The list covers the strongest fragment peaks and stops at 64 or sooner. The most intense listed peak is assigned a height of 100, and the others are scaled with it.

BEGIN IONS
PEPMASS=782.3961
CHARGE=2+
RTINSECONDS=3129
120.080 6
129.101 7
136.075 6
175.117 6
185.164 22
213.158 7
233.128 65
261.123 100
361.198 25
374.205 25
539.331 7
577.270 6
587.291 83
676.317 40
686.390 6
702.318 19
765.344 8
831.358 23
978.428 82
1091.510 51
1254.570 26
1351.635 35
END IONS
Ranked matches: {"VLPYIFEDPEWR": 0.99}
Modifications: none
Elemental formula: C76H106N16O20
Calculated monoisotopic mass: 1562.7769 Da
Intensity explained: 96%
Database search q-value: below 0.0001
From protein: Protein HID1 (NEZAVI_LOCUS13867, A0A9P0HPY5)
Residues: 104-115
Organism: Nezara viridula
Observed mass: 1562.778 Da
Fragment matches:
- 120.080: imm(F)
- 136.075: imm(Y)
- 175.117: y(1)
- 185.164: a(2)
- 213.158: b(2)
- 233.128: internal PY-CO
- 261.123: internal PY
- 361.198: y(2)
- 374.205: internal LPY
- 587.291: y(4)
- 676.317: y(10)++
- 702.318: y(5)
- 765.344: internal PYIFED
- 831.358: y(6)
- 978.428: y(7)
- 1091.510: y(8)
- 1254.570: y(9)
- 1351.635: y(10)

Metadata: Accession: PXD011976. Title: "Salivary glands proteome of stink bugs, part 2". Material from Nezara viridula was analysed. Salivary gland proteomes of two phytophagous stink bugs, the invasive brown marmorated stink bug and the native southern green stink bug, were characterised by LC-MS/MS to compare salivary protein functions relevant to plant-insect interactions. This part of the dataset holds the southern green stink bug sample. Conditions of this sample: material: salivary glands; sex and stage: mature female; extract: soluble protein extract, trypsin digest. The peptides come from proteins digested with trypsin. The spectra were recorded on Q Exactive Plus.